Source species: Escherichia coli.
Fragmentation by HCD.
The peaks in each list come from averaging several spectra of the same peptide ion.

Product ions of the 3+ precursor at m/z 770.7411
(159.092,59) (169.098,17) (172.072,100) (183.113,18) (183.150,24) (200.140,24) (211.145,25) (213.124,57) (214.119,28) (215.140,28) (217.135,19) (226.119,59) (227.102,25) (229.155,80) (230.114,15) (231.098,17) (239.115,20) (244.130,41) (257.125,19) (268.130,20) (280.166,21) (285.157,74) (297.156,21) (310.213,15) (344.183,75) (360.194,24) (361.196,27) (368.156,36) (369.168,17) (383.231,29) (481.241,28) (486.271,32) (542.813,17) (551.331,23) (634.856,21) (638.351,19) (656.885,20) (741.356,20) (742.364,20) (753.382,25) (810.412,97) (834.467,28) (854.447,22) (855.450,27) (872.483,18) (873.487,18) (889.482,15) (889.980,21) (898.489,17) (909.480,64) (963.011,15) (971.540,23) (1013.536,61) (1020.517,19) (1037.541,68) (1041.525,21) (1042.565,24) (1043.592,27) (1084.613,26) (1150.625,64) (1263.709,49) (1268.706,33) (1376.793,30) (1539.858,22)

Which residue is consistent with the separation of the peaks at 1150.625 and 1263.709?
The difference is 113.084, which corresponds to leucine or isoleucine (L/I), residue mass 113.084.

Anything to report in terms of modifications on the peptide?
No, nothing to report.

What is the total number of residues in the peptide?
Number of residues: 20.

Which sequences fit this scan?
NGITEQQYLLLQVGSDFTRK
Confidence: 0.99
Other contenders: none in contention

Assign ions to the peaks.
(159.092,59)[unassigned] (169.098,17)[unassigned] (172.072,100)[b2] (183.113,18)[unassigned] (183.150,24)[unassigned] (200.140,24)[unassigned] (211.145,25)[unassigned] (213.124,57)[unassigned] (214.119,28)[unassigned] (215.140,28)[int. IT] (217.135,19)[unassigned] (226.119,59)[int. VGS-H2O] (227.102,25)[unassigned] (229.155,80)[unassigned] (230.114,15)[unassigned] (231.098,17)[int. TE] (239.115,20)[unassigned] (244.130,41)[int. VGS] (257.125,19)[int. QQ] (268.130,20)[b3-NH3] (280.166,21)[unassigned] (285.157,74)[b3] (297.156,21)[unassigned] (310.213,15)[unassigned] (344.183,75)[int. ITE] (360.194,24)[unassigned] (361.196,27)[unassigned] (368.156,36)[unassigned] (369.168,17)[unassigned] (383.231,29)[unassigned] (481.241,28)[unassigned] (486.271,32)[unassigned] (542.813,17)[unassigned] (551.331,23)[y4] (634.856,21)[unassigned] (638.351,19)[unassigned] (656.885,20)[unassigned] (741.356,20)[unassigned] (742.364,20)[unassigned] (753.382,25)[unassigned] (810.412,97)[y7] (834.467,28)[y14++] (854.447,22)[unassigned] (855.450,27)[unassigned] (872.483,18)[unassigned] (873.487,18)[unassigned] (889.482,15)[y15-H2O++] (889.980,21)[y15-NH3++] (898.489,17)[y15++] (909.480,64)[y8] (963.011,15)[y16++] (971.540,23)[unassigned] (1013.536,61)[y17++] (1020.517,19)[y9-NH3] (1037.541,68)[y9] (1041.525,21)[unassigned] (1042.565,24)[unassigned] (1043.592,27)[unassigned] (1084.613,26)[unassigned] (1150.625,64)[y10] (1263.709,49)[y11] (1268.706,33)[unassigned] (1376.793,30)[y12] (1539.858,22)[y13]

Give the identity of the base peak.
Peak at m/z 172.072, assigned b2: the first 2 residues (NG), charge 1+.

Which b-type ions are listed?
b2 and b3.

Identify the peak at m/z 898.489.
That's y15++ at m/z 898.489, in other words the last 15 residues (QQYLLLQVGSDFTRK), charge 2+.